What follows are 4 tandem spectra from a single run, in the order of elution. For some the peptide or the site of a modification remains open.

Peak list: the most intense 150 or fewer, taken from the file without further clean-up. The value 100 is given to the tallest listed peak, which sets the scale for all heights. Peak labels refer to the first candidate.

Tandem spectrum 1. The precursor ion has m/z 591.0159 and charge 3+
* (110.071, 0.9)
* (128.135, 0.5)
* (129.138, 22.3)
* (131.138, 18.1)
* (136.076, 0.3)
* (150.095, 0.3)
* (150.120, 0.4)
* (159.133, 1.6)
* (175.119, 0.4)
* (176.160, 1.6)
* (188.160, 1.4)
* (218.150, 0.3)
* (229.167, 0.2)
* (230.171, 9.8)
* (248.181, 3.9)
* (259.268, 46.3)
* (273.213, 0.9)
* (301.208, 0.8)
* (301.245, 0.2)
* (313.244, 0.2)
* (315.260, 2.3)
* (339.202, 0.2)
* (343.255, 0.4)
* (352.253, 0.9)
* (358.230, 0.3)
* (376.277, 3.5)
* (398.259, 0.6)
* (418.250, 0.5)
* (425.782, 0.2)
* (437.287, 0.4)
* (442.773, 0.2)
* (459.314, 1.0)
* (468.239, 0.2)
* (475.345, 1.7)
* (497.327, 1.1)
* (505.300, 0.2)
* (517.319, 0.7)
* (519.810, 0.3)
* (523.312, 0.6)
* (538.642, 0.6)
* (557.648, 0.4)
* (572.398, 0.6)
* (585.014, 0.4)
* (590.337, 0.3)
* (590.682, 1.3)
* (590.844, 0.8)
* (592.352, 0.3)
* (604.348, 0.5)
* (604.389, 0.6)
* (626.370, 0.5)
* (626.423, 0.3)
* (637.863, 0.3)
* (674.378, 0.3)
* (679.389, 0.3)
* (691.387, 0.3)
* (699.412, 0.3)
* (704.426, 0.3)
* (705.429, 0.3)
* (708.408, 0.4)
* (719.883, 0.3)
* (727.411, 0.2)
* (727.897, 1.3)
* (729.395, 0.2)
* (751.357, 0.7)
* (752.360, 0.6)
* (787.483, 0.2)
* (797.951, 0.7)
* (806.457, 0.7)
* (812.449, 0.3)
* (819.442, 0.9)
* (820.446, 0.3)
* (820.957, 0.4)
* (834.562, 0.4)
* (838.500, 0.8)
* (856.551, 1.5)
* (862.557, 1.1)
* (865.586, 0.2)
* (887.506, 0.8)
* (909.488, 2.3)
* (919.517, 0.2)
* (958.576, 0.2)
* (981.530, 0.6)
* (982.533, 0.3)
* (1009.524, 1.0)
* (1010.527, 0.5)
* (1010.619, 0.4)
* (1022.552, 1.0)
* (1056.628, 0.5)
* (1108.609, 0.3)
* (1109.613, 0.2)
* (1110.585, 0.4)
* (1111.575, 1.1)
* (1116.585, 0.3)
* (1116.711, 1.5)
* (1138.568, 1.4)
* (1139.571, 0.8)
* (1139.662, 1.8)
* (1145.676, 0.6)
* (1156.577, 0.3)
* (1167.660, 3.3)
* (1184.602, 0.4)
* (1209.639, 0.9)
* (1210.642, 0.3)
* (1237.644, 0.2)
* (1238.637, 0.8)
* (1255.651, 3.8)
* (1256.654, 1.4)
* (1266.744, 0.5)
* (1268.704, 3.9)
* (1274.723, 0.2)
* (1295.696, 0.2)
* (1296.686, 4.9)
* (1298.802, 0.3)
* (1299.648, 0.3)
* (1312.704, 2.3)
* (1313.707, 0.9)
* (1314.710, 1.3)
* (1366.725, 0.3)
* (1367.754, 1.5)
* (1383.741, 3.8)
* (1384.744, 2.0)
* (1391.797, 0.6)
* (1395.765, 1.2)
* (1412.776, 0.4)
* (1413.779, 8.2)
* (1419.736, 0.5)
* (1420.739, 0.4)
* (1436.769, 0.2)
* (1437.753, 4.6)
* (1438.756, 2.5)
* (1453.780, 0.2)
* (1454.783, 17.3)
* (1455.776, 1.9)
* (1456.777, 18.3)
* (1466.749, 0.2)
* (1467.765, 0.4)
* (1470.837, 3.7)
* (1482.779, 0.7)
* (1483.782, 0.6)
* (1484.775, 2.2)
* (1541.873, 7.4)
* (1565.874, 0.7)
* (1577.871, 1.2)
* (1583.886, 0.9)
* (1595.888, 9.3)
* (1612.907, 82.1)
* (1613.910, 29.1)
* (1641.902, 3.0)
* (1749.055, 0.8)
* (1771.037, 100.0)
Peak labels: [(128.135, "tag reporter"), (129.138, "tag reporter"), (131.138, "tag reporter"), (230.171, "intact tag"), (273.213, "a_1"), (301.208, "b_1"), (358.230, "b_2"), (376.277, "y_1"), (475.345, "y_2"), (505.300, "b_3"), (585.014, "prec-H2O 3+"), (626.370, "y_3"), (727.411, "y_9-NH3 2+"), (834.562, "a_4"), (862.557, "b_4"), (909.488, "y_6"), (1145.676, "b_7"), (1266.744, "y_7"), (1395.765, "b_9"), (1470.837, "y_9"), (1771.037, "prec")]
Best match: [TMT6plex]-AGFK[TMT6plex]PGEEVK[TMT6plex], carrying a sodium ion in place of a proton (+21.982 Da) at an undetermined site
Confidence: 40%
Lower-ranked matches: something unlisted [60%]

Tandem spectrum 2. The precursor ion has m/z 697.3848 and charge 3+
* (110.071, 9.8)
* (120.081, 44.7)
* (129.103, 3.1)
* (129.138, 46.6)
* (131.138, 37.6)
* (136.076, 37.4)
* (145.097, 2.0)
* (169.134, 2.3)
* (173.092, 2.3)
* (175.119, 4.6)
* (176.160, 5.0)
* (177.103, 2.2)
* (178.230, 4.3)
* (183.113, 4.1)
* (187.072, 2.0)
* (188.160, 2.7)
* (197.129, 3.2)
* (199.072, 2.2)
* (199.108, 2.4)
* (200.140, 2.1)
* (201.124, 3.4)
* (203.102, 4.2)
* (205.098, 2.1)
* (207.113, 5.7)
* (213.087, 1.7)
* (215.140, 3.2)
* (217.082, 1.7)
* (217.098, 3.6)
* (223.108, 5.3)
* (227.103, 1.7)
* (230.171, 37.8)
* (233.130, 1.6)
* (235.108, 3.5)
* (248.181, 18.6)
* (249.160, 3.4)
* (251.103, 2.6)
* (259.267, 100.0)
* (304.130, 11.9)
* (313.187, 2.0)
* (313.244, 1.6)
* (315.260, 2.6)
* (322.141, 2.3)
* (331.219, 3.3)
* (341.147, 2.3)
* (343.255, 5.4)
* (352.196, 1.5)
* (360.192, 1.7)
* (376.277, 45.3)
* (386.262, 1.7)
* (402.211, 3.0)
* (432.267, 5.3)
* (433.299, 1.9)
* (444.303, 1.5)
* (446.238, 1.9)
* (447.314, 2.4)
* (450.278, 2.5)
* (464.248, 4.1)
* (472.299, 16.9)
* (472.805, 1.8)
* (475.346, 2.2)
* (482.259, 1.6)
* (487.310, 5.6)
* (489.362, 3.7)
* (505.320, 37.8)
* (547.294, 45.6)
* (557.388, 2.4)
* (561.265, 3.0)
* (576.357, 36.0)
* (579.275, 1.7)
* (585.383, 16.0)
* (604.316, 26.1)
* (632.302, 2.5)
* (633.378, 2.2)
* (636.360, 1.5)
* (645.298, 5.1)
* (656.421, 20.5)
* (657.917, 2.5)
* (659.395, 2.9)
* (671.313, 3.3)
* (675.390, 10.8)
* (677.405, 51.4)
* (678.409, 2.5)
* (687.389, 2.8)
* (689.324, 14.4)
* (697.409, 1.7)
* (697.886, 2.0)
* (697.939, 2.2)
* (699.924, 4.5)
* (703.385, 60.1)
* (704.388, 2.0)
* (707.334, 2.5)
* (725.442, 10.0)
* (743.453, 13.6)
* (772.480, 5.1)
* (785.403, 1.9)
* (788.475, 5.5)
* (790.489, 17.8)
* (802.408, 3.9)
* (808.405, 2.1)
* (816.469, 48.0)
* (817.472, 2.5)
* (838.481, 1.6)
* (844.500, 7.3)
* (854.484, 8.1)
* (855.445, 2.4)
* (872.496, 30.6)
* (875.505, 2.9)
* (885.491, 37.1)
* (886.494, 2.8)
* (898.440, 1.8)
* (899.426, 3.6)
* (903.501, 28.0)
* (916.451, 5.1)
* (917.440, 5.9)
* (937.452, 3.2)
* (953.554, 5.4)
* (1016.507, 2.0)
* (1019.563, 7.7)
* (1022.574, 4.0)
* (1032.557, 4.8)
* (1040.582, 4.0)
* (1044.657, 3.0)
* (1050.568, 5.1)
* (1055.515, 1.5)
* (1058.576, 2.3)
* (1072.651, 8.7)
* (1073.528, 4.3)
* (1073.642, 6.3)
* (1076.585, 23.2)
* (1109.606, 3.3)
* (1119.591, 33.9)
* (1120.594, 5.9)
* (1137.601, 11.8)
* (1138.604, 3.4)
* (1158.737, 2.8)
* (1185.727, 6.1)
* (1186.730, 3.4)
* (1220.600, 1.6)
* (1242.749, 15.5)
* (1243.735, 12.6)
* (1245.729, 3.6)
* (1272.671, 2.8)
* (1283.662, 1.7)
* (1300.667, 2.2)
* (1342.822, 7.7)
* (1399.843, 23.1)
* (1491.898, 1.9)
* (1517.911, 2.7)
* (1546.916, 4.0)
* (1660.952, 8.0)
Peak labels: [(120.081, "imm(F)"), (129.138, "tag reporter"), (131.138, "tag reporter"), (136.076, "imm(Y)"), (145.097, "int TA-CO"), (173.092, "int TA"), (183.113, "int LS-H2O"), (197.129, "int LT-H2O"), (199.072, "int TN[Deamidated]-H2O"), (201.124, "int LS"), (207.113, "int SF-CO"), (215.140, "int LT"), (217.082, "int TN[Deamidated]"), (217.098, "int SF-H2O"), (223.108, "int SY-CO"), (230.171, "intact tag"), (235.108, "int SF"), (251.103, "int SY"), (304.130, "int SFS-H2O"), (322.141, "int SFS"), (331.219, "b_1"), (376.277, "y_1"), (432.267, "b_2"), (487.310, "y_2-H2O"), (505.320, "y_2"), (547.294, "b_3"), (576.357, "y_3"), (604.316, "b_4"), (659.395, "y_4-H2O"), (675.390, "a_5"), (677.405, "y_4"), (678.409, "y_4 isotope"), (703.385, "b_5"), (704.388, "b_5 isotope"), (772.480, "y_5-H2O"), (788.475, "a_6"), (790.489, "y_5"), (816.469, "b_6"), (817.472, "b_6 isotope"), (875.505, "a_7"), (885.491, "b_7-H2O"), (886.494, "b_7-H2O isotope"), (903.501, "b_7"), (953.554, "y_6"), (1022.574, "y_7-H2O"), (1032.557, "b_8-H2O"), (1040.582, "y_7"), (1050.568, "b_8"), (1109.606, "a_9"), (1119.591, "b_9-H2O"), (1120.594, "b_9-H2O isotope"), (1137.601, "b_9"), (1138.604, "b_9 isotope"), (1272.671, "a_10"), (1300.667, "b_10")]
Best match: [TMT6plex]-TTN[Deamidated]GVLSFSYLTAEK[TMT6plex]
Confidence: 99%
Lower-ranked matches: n/a
PTMs: a TMT 6/10/11-plex tag on the N-terminus, deamidation on N3 and a TMT 6/10/11-plex tag on K15 | Formula: C89[13C]8H154N18[15N]2O30 | Precursor mass error: -1.1 ppm | Organism: Bacillus subtilis | Stretches of unproven order: none

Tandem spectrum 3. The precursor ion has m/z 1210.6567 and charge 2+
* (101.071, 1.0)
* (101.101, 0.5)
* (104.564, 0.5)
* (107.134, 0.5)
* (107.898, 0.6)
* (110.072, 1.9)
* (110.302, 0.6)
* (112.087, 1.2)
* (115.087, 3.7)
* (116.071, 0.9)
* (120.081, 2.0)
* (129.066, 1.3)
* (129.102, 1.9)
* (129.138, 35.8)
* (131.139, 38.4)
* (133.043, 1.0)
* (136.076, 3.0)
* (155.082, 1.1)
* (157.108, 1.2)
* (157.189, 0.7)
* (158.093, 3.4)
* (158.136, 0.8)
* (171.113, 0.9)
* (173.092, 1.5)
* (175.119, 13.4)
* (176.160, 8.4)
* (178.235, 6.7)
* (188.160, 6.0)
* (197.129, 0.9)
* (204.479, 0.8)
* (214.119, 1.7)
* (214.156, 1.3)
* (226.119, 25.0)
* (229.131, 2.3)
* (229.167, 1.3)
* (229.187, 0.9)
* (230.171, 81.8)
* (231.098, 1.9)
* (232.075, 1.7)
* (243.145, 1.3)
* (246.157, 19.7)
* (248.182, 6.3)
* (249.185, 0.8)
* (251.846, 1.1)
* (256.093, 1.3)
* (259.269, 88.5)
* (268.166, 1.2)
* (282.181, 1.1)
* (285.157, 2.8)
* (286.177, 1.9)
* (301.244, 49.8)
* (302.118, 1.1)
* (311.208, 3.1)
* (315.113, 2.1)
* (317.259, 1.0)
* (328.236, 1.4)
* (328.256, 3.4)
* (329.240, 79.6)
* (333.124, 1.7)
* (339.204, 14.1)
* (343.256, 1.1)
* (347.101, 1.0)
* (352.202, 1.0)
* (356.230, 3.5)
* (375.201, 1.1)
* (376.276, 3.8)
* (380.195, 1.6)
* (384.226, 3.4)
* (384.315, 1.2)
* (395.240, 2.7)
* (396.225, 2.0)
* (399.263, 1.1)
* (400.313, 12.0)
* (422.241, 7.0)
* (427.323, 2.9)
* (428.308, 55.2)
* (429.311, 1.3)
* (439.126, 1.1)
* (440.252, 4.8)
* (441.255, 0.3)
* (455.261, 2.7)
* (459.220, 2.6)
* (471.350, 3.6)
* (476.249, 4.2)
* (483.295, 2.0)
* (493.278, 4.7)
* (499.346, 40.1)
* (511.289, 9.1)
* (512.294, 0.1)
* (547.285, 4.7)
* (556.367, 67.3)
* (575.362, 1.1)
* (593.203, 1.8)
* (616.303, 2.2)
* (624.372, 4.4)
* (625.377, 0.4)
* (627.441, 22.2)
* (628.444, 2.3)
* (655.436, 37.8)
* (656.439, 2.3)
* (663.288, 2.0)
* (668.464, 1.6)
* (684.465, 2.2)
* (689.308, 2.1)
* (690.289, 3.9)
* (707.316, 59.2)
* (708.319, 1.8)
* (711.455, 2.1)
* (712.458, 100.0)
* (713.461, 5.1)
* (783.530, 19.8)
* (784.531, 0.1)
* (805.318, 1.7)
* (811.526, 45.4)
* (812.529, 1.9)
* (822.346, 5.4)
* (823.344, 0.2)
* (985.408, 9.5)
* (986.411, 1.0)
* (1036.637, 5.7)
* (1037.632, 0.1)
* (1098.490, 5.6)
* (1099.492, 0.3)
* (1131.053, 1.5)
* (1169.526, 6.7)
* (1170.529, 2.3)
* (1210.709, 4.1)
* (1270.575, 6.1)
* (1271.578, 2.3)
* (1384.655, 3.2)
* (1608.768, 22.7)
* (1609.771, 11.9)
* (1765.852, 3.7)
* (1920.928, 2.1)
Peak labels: [(101.071, "imm(Q)"), (112.087, "imm(R-NH3)"), (129.066, "int AG"), (129.138, "tag reporter"), (131.139, "tag reporter"), (133.043, "imm(C(cam))"), (136.076, "imm(Y)"), (155.082, "int TA-H2O"), (157.108, "y_1-H2O"), (158.093, "y_1-NH3"), (171.113, "int VA"), (173.092, "int TA"), (175.119, "y_1"), (197.129, "int VP"), (214.119, "int GVG"), (226.119, "int PQ"), (229.131, "y_2-NH3"), (230.171, "intact tag"), (231.098, "int TE"), (232.075, "int C[Carbamidomethyl]A"), (246.157, "y_2"), (268.166, "int ITA-H2O"), (285.157, "int AGVG"), (286.177, "int ITA"), (301.244, "a_1"), (315.113, "int C[Carbamidomethyl]AT-H2O"), (329.240, "b_1"), (333.124, "int C[Carbamidomethyl]AT"), (339.204, "int PQI"), (347.101, "int DC[Carbamidomethyl]A"), (375.201, "y_3"), (399.263, "int ITAI"), (400.313, "a_2"), (428.308, "b_2"), (429.311, "b_2 isotope"), (439.126, "int YDC[Carbamidomethyl]"), (440.252, "int PQIT"), (441.255, "int PQIT isotope"), (459.220, "y_4-NH3"), (471.350, "a_3"), (476.249, "y_4"), (499.346, "b_3"), (511.289, "int PQITA"), (512.294, "int PQITA isotope"), (547.285, "y_5"), (556.367, "b_4"), (624.372, "int PQITAI"), (625.377, "int PQITAI isotope"), (627.441, "a_5"), (628.444, "a_5 isotope"), (655.436, "b_5"), (656.439, "b_5 isotope"), (684.465, "a_6"), (689.308, "y_6-H2O"), (690.289, "y_6-NH3"), (707.316, "y_6"), (708.319, "y_6 isotope"), (712.458, "b_6"), (713.461, "b_6 isotope"), (783.530, "a_7"), (784.531, "a_7 isotope"), (805.318, "y_7-NH3"), (811.526, "b_7"), (812.529, "b_7 isotope"), (822.346, "y_7"), (823.344, "y_7 isotope"), (985.408, "y_8"), (986.411, "y_8 isotope"), (1036.637, "b_9"), (1037.632, "b_9 isotope"), (1098.490, "y_9"), (1099.492, "y_9 isotope"), (1169.526, "y_10"), (1170.529, "y_10 isotope"), (1270.575, "y_11"), (1271.578, "y_11 isotope"), (1608.768, "y_14"), (1609.771, "y_14 isotope")]
Best match: [TMT6plex]-VVAGVGVPQITAIYDC[Carbamidomethyl]ATEAR via the M+1 peak
Confidence: 90%
Lower-ranked matches: n/a
PTMs: a TMT 6/10/11-plex tag on the N-terminus and carbamidomethylation on C16 | Formula: C103[13C]4H176N27[15N]O33S | Organism: Bacillus subtilis | Stretches of unproven order: P8-Q9

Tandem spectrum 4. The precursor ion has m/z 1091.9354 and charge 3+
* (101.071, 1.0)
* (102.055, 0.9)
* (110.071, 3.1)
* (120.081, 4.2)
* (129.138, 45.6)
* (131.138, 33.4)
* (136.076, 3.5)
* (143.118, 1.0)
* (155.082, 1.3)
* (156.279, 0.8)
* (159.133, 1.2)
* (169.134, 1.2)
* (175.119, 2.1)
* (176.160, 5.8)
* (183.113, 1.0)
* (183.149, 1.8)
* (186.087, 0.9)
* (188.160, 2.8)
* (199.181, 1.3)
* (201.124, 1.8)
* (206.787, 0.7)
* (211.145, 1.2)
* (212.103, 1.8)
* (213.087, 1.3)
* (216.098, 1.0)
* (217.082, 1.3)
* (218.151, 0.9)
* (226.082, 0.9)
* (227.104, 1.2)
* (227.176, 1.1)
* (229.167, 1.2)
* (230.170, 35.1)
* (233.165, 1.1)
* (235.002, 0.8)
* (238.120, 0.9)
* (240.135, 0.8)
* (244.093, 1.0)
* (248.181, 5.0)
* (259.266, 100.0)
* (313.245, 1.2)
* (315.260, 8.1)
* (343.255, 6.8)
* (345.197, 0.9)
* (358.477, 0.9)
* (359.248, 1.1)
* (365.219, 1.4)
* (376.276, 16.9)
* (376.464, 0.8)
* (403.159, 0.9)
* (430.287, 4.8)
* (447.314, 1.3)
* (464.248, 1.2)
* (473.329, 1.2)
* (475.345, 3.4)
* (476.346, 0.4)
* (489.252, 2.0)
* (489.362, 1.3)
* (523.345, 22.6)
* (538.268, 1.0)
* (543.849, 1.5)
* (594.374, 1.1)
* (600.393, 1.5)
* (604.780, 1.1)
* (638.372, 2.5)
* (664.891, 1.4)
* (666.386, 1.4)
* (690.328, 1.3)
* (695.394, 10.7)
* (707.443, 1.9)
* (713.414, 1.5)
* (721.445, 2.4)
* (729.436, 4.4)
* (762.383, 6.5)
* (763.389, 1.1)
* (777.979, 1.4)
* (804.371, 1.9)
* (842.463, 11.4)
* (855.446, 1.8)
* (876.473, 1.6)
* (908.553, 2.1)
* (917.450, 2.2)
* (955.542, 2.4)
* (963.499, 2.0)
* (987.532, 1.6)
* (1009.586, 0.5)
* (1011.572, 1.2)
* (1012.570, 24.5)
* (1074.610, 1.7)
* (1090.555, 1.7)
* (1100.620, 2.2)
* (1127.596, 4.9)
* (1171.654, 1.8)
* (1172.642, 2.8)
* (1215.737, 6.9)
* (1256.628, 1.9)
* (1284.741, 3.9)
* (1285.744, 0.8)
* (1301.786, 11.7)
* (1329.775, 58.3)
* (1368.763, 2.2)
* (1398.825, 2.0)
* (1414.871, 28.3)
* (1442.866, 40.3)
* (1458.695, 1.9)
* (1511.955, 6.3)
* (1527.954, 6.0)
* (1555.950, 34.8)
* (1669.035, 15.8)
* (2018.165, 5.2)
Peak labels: [(102.055, "imm(E)"), (120.081, "imm(F)"), (129.138, "tag reporter"), (131.138, "tag reporter"), (183.113, "int SL-H2O"), (199.181, "int IL-CO"), (201.124, "int SL"), (216.098, "int EN-CO"), (226.082, "int EN-H2O"), (227.176, "int IL"), (230.170, "intact tag"), (244.093, "int EN"), (315.260, "a_1"), (343.255, "b_1"), (359.248, "y_1-NH3"), (376.276, "y_1"), (430.287, "b_2"), (523.345, "y_2"), (543.849, "b_6 2+"), (600.393, "b_4"), (638.372, "y_3"), (695.394, "y_4"), (729.436, "b_5"), (842.463, "y_5"), (908.553, "b_12 2+"), (955.542, "y_6"), (1009.586, "b_14 2+"), (1012.570, "y_7"), (1127.596, "y_8"), (1215.737, "b_7"), (1256.628, "y_9"), (1301.786, "a_8"), (1329.775, "b_8"), (1414.871, "a_9"), (1442.866, "b_9"), (1458.695, "y_11"), (1527.954, "a_10"), (1555.950, "b_10"), (1669.035, "b_11"), (2018.165, "b_14")]
Best match: [TMT6plex]-ISLGEK[TMT6plex]ENILLFSDEN[Deamidated]GIFGDFK[TMT6plex]
Confidence: 90%
Lower-ranked matches: n/a
PTMs: a TMT 6/10/11-plex tag on the N-terminus, a TMT 6/10/11-plex tag on K6, deamidation on N16 and a TMT 6/10/11-plex tag on K23 | Formula: C142[13C]12H240N29[15N]3O45 | Precursor mass error: +1.7 ppm | Organism: Bacillus subtilis | Stretches of unproven order: L3-G4, S13-D14

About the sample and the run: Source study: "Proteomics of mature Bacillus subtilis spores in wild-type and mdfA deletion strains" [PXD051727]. The sample was sourced from Bacillus subtilis PY79. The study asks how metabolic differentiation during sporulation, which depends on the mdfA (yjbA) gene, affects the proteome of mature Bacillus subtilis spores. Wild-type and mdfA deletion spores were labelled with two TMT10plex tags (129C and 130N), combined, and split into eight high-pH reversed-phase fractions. The proteins underwent trypsin digestion. Mass spectrometer: Orbitrap Fusion.